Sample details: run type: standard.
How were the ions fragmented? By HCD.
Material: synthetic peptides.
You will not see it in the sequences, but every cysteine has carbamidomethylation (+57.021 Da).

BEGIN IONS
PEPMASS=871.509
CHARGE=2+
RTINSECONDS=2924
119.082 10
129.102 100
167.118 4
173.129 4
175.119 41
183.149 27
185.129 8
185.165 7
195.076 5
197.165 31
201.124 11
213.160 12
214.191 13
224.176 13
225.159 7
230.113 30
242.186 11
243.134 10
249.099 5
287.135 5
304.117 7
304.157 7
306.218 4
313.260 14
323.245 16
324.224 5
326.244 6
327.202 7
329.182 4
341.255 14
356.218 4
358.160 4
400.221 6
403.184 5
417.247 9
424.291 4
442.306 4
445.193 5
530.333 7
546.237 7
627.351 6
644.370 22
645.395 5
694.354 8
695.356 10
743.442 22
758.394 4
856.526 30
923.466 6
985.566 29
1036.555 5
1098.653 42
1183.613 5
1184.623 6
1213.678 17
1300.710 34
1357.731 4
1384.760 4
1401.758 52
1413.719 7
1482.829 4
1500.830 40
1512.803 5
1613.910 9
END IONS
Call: KIVTSDLEIVNILER, 0.99
Mods: none | Monoisotopic mass: 1740.9985 Da | Share of listed intensity explained: 56%
Matched peaks: 175.119 (y1); 417.247 (y3); 530.333 (y4); 743.442 (y6); 856.526 (y7); 985.566 (y8); 1213.678 (y10); 1300.710 (y11); 1401.758 (y12); 1500.830 (y13); 1613.910 (y14); 242.186 (b2); 341.255 (b3); 442.306 (b4); 287.135 (y2-NH3); 400.221 (y3-NH3); 627.351 (y5-NH3); 1482.829 (y13-H2O); 224.176 (b2-H2O); 225.159 (b2-NH3); 323.245 (b3-H2O); 324.224 (b3-NH3); 424.291 (b4-H2O); 214.191 (a2); 313.260 (a3); 173.129 (int(VT-CO)); 185.165 (int(IV-CO)); 201.124 (int(VT)); 213.160 (int(IV)); 243.134 (int(LE)); 304.117 (int(TSD)); 327.202 (int(IVN)); 356.218 (int(LEI)); 358.160 (int(DLE)); 403.184 (int(VTSD)); 445.193 (int(SDLE))